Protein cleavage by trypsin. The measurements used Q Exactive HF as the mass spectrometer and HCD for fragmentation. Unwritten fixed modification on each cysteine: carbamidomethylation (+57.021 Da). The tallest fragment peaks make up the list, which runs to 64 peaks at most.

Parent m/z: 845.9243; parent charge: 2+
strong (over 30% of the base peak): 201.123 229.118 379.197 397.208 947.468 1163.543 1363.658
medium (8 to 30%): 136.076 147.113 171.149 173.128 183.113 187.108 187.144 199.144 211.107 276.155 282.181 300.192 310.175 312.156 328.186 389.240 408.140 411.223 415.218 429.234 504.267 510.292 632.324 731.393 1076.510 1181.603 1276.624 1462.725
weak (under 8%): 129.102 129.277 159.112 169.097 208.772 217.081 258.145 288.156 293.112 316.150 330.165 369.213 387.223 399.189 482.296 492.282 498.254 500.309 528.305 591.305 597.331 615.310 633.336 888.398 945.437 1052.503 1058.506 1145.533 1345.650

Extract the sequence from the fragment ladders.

Precursor neutral mass is 1689.834 Da (m/z 845.9243, charge state 2+).

From a start of water plus a proton (19.018), the y ions read from the C-terminal end:
y1 147.113: +128.095 = K
y2 276.155: +129.042 = E
y3 389.240: +113.085 = L/I
y4 504.267: +115.027 = D
y5 632.324: +128.057 = Q
y6 731.393: +99.069 = V
y8 947.468: +216.075 = a gap, perhaps D + T, or E + S
y9 1076.510: +129.042 = E
y10 1163.543: +87.033 = S
y11 1276.624: +113.081 = L/I
y12 1363.658: +87.034 = S
y13 1462.725: +99.067 = V
From the last y ion to the whole peptide (MH+): 228.12 = a gap, perhaps D + L/I, or E + V

b ladder as read from the N-terminus, with a proton (1.007) as the base:
b2 229.118: +228.111 = a gap, perhaps D + L/I, or E + V, or M + P
b3 328.186: +99.068 = V
b4 415.218: +87.032 = S
b5 528.305: +113.087 = L/I

Partial sequence: [228.111 Da]VSLSE[216.075 Da]VQDLEK. I and L are not distinguished.

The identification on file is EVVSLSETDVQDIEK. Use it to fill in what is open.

The gap of 228.111 is EV, calculated 228.111.
The gap of 216.075 is TD, calculated 216.075.
Total: 1689.831 Da calculated, 1689.834 Da from the precursor.

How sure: firm, 99%
Matched peaks: {"129.102": "y1-H2O", "147.113": "y1", "159.112": "int. VS-CO", "169.097": "int. VS-H2O", "171.149": "int. VV-CO", "187.108": "int. VS", "199.144": "int. VV", "201.123": "a2", "211.107": "b2-H2O", "217.081": "int. SE", "229.118": "b2", "258.145": "y2-H2O", "276.155": "y2", "288.156": "int. SLS", "300.192": "a3", "310.175": "b3-H2O", "312.156": "int. LSE-H2O", "316.150": "int. TDV", "328.186": "b3", "330.165": "int. LSE", "387.223": "a4", "389.240": "y3", "397.208": "b4-H2O", "415.218": "b4", "500.309": "a5", "504.267": "y4", "510.292": "b5-H2O", "528.305": "b5", "632.324": "y5", "731.393": "y6", "947.468": "y8", "1058.506": "y9-H2O", "1076.510": "y9", "1145.533": "y10-H2O", "1163.543": "y10", "1276.624": "y11", "1345.650": "y12-H2O", "1363.658": "y12", "1462.725": "y13"}